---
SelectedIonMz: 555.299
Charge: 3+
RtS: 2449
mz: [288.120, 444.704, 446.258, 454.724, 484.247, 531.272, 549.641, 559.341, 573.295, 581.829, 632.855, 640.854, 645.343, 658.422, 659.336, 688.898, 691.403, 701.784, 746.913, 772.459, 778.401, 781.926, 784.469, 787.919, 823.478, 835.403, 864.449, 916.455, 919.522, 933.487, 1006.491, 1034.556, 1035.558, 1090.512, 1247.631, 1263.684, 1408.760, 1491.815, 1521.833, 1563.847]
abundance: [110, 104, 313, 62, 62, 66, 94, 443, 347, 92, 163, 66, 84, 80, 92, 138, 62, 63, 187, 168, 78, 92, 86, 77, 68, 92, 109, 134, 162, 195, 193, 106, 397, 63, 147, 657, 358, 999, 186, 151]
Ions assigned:
b3: 288.120
y4: 446.258
b5-H2O: 484.247
y5: 559.341
y10++: 581.829
b12++: 645.343
y6: 658.422
y12++: 688.898
y7: 772.459
y14++: 781.926
y8: 919.522
b9: 1006.491
y9: 1034.556
y11: 1263.684
y13: 1491.815
Proposed peptide: TADITKDFNVIAEVK [99%]
Molecular formula: C74H122N18O25
Explained intensity: 52%
Bonds covered: 12 of 14
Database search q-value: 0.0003
Precursor neutral mass: 1662.875 Da
Order taken from the database: E13-K15

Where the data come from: Origin (species): Flavobacterium johnsoniae. The protease used was trypsin. Instrument of acquisition: timsTOF Pro.